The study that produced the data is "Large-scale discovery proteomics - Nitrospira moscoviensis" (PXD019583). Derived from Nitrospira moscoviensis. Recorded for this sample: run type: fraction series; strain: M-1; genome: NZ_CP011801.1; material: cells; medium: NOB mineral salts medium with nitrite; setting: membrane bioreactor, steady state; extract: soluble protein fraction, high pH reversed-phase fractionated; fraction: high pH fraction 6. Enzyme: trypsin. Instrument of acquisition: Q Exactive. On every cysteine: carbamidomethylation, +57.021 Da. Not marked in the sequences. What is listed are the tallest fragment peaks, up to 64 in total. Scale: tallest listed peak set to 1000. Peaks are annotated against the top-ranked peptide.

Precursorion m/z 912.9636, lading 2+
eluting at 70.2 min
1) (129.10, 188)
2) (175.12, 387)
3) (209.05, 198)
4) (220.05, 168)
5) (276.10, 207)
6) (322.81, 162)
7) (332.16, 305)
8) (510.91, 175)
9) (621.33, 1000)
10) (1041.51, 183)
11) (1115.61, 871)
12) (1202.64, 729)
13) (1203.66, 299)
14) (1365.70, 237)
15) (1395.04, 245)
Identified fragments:
175.12: y1 +R
621.33: y5
1115.61: y10
1202.64: y11 +S
1365.70: y12 +Y
332.16: b3 +IAM(+15.99)
Leading candidate: IAM(+15.99)QYSPLNAVPYVSR
Probability correct: 0.90
Modifications: oxidation on M3; Precursor error: -6.2 ppm; Organism: Nitrospira moscoviensis; Neutral mass: 1823.913 Da